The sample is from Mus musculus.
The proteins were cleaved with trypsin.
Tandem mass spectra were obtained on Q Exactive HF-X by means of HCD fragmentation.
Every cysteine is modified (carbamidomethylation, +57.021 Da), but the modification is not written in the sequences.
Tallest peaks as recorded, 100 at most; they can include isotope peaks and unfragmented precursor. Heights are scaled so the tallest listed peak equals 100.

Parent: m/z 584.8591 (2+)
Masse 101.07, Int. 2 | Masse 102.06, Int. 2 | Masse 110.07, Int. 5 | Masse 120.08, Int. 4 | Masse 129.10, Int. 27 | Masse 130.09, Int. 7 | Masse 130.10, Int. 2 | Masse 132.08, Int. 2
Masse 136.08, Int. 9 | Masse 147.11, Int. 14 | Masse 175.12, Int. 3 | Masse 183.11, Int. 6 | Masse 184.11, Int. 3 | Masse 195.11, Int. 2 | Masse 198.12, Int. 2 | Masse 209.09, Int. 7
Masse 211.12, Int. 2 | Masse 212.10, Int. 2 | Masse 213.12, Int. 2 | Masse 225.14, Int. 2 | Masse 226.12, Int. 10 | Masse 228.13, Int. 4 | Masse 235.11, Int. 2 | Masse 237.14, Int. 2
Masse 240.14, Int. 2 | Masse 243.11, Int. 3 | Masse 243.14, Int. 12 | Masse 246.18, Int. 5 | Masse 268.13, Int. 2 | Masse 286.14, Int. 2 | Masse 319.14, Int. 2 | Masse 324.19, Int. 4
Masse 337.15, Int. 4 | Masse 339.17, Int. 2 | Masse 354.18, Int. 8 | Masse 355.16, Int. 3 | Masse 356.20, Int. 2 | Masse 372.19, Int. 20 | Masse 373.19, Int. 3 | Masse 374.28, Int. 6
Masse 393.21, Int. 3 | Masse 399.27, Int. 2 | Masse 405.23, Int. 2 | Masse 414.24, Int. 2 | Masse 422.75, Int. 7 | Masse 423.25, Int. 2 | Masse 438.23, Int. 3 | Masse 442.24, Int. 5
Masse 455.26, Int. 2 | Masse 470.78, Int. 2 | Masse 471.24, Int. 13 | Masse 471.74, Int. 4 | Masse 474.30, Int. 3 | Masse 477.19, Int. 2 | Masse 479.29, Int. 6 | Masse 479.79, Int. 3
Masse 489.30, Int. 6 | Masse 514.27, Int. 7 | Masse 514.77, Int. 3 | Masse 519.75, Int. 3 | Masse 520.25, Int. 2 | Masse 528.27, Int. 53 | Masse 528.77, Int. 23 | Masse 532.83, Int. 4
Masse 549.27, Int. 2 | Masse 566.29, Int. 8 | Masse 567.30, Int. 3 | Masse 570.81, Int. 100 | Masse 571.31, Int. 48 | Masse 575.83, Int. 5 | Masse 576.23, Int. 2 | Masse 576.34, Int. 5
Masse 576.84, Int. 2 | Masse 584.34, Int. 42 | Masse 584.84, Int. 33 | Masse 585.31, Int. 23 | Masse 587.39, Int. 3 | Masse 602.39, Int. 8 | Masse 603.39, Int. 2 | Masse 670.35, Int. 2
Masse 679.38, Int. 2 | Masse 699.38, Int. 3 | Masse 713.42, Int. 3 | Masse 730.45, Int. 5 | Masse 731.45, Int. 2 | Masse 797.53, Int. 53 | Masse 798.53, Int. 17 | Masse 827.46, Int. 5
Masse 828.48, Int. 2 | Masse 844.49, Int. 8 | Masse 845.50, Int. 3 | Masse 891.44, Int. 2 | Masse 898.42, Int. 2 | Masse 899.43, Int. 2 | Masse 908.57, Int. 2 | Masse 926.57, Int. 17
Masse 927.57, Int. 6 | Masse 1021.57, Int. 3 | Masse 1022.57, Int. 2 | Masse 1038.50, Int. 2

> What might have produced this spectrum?
NKEPILSVLR (confidence 99%)

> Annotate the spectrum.
y7 (797.53), b3 (372.19), y8 (926.57), y7 M+1 (798.53), b2 (243.14), b2-17 (226.12), b3-18 (354.18), y8 M+1 (927.57), parent-17(2+) (576.34), b3-17 (355.16), y1 (175.12), y4 (474.30), y5 (587.39), b3 M+1 (373.19), parent-17(2+) M+1 (576.84), immonium E (102.06), b2-18 (225.14), y7(2+) (399.27)

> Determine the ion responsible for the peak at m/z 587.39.
The ion y5 accounts for m/z 587.39: the last 5 residues (LSVLR), charge 1+.

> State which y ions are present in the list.
y1, y4, y5, y7 and y8.

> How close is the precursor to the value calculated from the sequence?
Using the theoretical m/z of 584.8561, one obtains an error of +5.2 ppm.